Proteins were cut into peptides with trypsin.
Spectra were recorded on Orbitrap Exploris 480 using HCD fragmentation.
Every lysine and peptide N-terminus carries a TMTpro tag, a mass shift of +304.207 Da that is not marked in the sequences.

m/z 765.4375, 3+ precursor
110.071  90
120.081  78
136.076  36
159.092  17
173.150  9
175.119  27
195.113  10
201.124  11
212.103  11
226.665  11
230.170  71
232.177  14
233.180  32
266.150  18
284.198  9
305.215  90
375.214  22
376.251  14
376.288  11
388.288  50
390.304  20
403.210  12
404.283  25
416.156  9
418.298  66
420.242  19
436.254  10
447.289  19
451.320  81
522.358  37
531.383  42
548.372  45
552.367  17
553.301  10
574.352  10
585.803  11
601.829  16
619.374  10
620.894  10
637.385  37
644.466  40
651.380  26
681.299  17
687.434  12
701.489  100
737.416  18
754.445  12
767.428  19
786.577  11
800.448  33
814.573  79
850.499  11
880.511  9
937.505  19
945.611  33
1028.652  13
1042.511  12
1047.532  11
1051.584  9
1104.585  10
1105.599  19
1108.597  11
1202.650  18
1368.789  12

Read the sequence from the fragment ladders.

The precursor, m/z 765.4375 with charge state 3+, has neutral mass 2293.291 Da.

y fragments, read from the C-terminus, starting with one water and one proton (19.018):
y1 451.320: +432.302 = K(+304.21)
y2 522.358: +71.038 = A
y3 637.385: +115.027 = D
y4 800.448: +163.063 = Y
y5 937.505: +137.057 = H
y7 1105.599: +168.094 = a gap that may be A + P (this step gives no order)
y8 1202.650: +97.051 = P
The whole peptide (MH+) lies 1091.65 above the last y ion, matching a stretch of undetermined residues

b series | from N-terminus | start H+ (1.007):
b1 418.298: +417.291 = L/I with the terminal +304.21
b2 531.383: +113.085 = L/I
b3 644.466: +113.083 = L/I
b4 701.489: +57.023 = G
b5 814.573: +113.084 = L/I
b6 945.611: +131.038 = M

Given the precursor mass, the b ion at 945.611 and the y ion at 1202.650 break bonds that are 147.04 apart: M(+15.99)

These singly charged ions give only part of the sequence: LLLGLMM(+15.99)P[168.094]HYDAK. I and L are not distinguished.

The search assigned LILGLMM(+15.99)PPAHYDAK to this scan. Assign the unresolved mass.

168.094 Da is PA, whose residues add up to 168.090.
The peptide's calculated mass is 2293.282 Da.

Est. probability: 0.95
Ions assigned: 110.071 (immonium H); 136.076 (immonium Y); 195.113 (internal-PP); 266.150 (internal-PPA); 284.198 (internal-ILG); 305.215 (whole tag); 390.304 (a1); 403.210 (internal-PPAH); 416.156 (internal-HYD); 418.298 (b1); 451.320 (y1); 522.358 (y2); 531.383 (b2); 553.301 (y7²⁺); 601.829 (y8²⁺); 619.374 (y3-H2O); 637.385 (y3); 644.466 (b3); 681.299 (internal-PPAHYD); 701.489 (b4); 786.577 (a5); 800.448 (y4); 814.573 (b5); 937.505 (y5); 945.611 (b6); 1028.652 (b7-CH4SO); 1105.599 (y7); 1202.650 (y8)